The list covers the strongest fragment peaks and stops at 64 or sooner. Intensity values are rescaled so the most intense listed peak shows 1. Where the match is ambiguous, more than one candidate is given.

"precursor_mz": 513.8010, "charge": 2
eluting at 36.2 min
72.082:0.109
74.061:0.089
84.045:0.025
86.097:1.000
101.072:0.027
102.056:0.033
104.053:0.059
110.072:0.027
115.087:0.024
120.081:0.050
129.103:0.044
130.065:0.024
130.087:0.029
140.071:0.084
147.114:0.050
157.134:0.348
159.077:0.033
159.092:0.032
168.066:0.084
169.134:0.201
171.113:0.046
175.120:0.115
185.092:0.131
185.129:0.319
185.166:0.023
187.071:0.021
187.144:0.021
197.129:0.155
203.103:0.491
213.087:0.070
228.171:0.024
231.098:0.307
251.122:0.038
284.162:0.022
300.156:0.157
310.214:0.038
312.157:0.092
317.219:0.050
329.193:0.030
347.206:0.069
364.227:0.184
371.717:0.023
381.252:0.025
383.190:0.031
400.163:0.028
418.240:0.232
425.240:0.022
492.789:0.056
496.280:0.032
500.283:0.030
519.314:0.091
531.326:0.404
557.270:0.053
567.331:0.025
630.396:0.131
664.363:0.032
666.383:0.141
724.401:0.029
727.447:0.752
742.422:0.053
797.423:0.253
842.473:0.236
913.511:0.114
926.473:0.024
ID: IADPVLAATR (firm)
PTMs: none
Calculated mass: 1025.5869 Da
Bonds covered: 8 of 9
From protein: Band 7 domain-containing protein (FRAAL0512, Q0RTB4)
Protein positions: 81-90
Peak labels: 175.120 is y1 +R | 347.206 is y3 +AT | 418.240 is y4 +A | 531.326 is y5 +L | 630.396 is y6 +V | 727.447 is y7 +P | 364.227 is y7(2+) | 842.473 is y8 +D | 913.511 is y9 +A | 185.129 is b2 +IA | 300.156 is b3 +D | 496.280 is b5 +PV | 329.193 is y3-H2O | 157.134 is a2 | 159.077 is int AD-CO | 169.134 is int PV-CO | 185.092 is int DP-CO | 187.071 is int AD | 197.129 is int PV | 213.087 is int DP | 310.214 is int PVL | 312.157 is int DPV | 381.252 is int PVLA | 383.190 is int ADPV | 425.240 is int DPVL | 72.082 is immonium V | 74.061 is immonium T | 86.097 is immonium L/I
Likely co-fragmented peptide: TEMFTTGIK (2+, m/z 514.26): 147.114 is y1 | 231.098 is b2 | 317.219 is y3 | 519.314 is y5 | 666.383 is y6 | 797.423 is y7

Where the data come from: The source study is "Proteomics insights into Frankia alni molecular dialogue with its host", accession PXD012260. organism=Frankia alni ACN14a. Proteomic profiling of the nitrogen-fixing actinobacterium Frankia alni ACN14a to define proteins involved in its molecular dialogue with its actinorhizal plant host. Experimental condition: strain: ACN14a. Peptides were produced with trypsin as the protease. Instrument used: Q Exactive.